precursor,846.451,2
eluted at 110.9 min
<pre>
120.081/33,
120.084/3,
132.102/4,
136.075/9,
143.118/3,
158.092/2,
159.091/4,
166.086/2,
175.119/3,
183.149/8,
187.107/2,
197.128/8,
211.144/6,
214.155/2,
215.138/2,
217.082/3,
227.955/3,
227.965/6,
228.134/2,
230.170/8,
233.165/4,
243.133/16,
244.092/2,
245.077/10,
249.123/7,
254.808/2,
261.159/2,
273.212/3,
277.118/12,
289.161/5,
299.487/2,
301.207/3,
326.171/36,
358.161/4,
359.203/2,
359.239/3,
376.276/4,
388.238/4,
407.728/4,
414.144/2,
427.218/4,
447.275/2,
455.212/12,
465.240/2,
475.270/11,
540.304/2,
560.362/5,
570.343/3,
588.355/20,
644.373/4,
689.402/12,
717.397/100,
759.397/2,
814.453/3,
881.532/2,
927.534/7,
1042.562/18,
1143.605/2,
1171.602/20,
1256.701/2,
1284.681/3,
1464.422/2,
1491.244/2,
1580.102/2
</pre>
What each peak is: 132.102 is y1, 301.207 is b1, 388.238 is b2, 475.270 is b3, 588.355 is b4, 717.397 is b5, 814.453 is b6, 927.534 is b7, 1042.562 is b8, 1171.602 is b9, 1284.681 is b10, 243.133 is y2-H2O, 570.343 is b4-H2O, 273.212 is a1, 447.275 is a3, 560.362 is a4, 689.402 is a5, 1143.605 is a9, 1256.701 is a10, 183.149 is internal PL-CO, 211.144 is internal PL, 217.082 is internal DE-CO, 233.165 is internal LF-CO, 245.077 is internal DE, 249.123 is internal FE-CO, 261.159 is internal LF, 277.118 is internal FE, 326.171 is internal PLD, 358.161 is internal LDE, 427.218 is internal SLEP, 455.212 is internal EPLD, 120.081 is Imm-F, 230.170 is tag ion
Peptide: [TMT6plex]-ASSLEPLDELFEL, 0.99
Elemental formula: C74[13C]4H123N14[15N]O26; Theoretical neutral mass: 1690.8868 Da; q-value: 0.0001; Protein match: Myofilin, isoform I (Mf, E1JIK9); Organism: Drosophila melanogaster; Residues whose order the peaks leave open: F11-E12

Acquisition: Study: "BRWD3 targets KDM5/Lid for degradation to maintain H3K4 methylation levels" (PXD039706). The biological source of the sample is Drosophila melanogaster. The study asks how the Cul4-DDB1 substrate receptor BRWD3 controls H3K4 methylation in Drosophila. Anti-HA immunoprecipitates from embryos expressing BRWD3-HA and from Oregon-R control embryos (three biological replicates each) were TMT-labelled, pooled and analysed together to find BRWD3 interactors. Sample conditions: material: embryos; time: 18-24 h after egg laying; extract: anti-HA immunoprecipitation; mixed conditions: BRWD3-HA IP and Oregon-R control IP, 3 replicates each. Proteins were digested with trypsin. MS2 spectra: HCD, acquired on Orbitrap Fusion.